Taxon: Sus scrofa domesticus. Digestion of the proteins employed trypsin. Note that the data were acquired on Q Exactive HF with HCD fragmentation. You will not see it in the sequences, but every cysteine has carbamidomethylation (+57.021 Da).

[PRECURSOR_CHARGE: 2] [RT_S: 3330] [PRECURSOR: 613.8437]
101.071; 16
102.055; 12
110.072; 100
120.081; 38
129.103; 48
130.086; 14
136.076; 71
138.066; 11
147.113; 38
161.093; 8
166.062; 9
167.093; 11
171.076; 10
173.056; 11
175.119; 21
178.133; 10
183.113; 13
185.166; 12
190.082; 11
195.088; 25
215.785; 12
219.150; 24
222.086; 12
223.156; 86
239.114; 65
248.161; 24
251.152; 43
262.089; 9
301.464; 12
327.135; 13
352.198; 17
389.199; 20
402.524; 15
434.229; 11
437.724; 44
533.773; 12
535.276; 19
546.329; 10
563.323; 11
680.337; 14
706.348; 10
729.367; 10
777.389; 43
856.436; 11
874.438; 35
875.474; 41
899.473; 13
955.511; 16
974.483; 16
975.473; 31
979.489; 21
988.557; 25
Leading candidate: THIETVTNALK [90%]
Modified residues: none
Monoisotopic mass: 1225.6667 Da
Mass error: +5.0 ppm
Share of listed intensity explained: 31%
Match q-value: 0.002
Observed mass: 1225.673 Da
Interpreted peaks: 102.055 [immonium E], 110.072 [immonium H], 129.103 [y1-H2O], 130.086 [y1-NH3], 147.113 [y1], 239.114 [b2], 352.198 [b3], 546.329 [y5], 563.323 [y10++], 875.474 [y8], 988.557 [y9]